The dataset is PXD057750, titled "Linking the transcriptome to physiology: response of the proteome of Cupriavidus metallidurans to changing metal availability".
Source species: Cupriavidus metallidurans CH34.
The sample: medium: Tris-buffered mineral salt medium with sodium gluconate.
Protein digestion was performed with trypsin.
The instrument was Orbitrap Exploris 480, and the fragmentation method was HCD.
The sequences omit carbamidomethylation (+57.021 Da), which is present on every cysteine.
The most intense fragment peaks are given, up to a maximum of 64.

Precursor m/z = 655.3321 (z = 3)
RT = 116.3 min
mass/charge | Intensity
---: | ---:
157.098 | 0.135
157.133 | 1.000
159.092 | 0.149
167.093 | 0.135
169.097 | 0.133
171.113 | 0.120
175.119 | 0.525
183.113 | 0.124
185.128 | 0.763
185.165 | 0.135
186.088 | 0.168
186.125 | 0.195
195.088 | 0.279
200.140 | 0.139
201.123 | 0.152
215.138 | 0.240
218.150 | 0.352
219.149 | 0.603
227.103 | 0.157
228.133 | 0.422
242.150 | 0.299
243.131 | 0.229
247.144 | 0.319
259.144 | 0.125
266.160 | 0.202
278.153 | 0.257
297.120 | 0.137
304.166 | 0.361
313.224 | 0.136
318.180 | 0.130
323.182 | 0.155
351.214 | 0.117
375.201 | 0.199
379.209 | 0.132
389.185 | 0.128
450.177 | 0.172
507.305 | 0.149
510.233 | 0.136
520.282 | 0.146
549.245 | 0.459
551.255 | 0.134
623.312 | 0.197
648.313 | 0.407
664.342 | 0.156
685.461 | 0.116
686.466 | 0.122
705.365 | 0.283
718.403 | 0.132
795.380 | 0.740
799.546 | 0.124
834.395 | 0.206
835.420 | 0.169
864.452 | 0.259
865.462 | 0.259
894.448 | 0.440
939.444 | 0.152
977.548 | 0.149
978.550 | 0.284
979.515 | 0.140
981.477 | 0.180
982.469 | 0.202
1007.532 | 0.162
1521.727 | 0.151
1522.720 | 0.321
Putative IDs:
* IAEEVENATIVFVVCDR - 0.99
Modified residues: only the fixed ones; Chemical formula: C85H138N22O29S; Calculated monoisotopic mass: 1962.9721 Da; Error: +1.2 ppm; Share of listed intensity explained: 32%; Cleavages seen: 8 of 16; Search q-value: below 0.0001; Protein match: Cysteine synthase (cysM, Q1LQF9); Organism: Cupriavidus metallidurans; Observed mass: 1962.974 Da; Order taken from the database: I1-A2, E3-T9, C15-D16
Identified fragments:
ion	m/z
y1	175.119
y3	450.177
y4	549.245
y5	648.313
y6	795.380
y7	894.448
y8	1007.532
b2	185.128
y6-18^2	389.185
b9-18	939.444
a2	157.133
Further peaks fit a co-eluting peptide: LAGVFVAIGHKPNTDLFEGQLEMK (4+, m/z 654.35): b3 242.150, y2 278.153, y4 520.282, y8 981.477, y13 1521.727